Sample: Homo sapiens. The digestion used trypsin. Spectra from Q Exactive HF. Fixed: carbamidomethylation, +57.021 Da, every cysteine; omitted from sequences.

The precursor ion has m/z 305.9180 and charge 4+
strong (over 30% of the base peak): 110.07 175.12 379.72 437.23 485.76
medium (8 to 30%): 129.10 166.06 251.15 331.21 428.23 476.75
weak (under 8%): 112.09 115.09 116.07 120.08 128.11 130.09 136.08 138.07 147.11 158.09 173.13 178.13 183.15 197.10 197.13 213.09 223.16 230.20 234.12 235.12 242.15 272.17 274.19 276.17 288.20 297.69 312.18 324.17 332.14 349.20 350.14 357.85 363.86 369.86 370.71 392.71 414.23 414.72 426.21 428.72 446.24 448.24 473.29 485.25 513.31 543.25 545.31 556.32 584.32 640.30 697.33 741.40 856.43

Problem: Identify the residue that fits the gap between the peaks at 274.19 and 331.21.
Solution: gap=57.02; residue=glycine (G); residue mass=57.02

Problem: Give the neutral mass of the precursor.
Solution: The value is 1219.643 Da, the product of (m/z − 1.00728) and 4.

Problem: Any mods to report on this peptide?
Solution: Modifications to report: none.

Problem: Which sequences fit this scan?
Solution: IHPDGRVDGVR
Probability correct: 99%
Alternatives: -

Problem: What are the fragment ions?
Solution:
- 110.07: H immonium
- 112.09: R-NH3 immonium
- 158.09: y1-NH3
- 175.12: y1
- 213.09: int(PD)
- 223.16: a2
- 235.12: int(HP)
- 251.15: b2
- 274.19: y2
- 324.17: y9 3+
- 331.21: y3
- 369.86: y10 3+
- 370.71: y7-H2O 2+
- 379.72: y7 2+
- 426.21: int(PDGR)
- 428.23: y4-H2O
- 428.72: y8-NH3 2+
- 437.23: y8 2+
- 446.24: y4
- 476.75: y9-H2O 2+
- 485.76: y9 2+
- 545.31: y5
- 640.30: int(PDGRVD)
- 741.40: y7-NH3
- 856.43: y8-NH3

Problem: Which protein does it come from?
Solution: Fibroblast growth factor 2 (FGF2, P09038), residues 176 to 186.

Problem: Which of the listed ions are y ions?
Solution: y1, y2, y3, y4, y5, y7, y8, y9 and y10.

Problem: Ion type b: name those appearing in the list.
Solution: b2.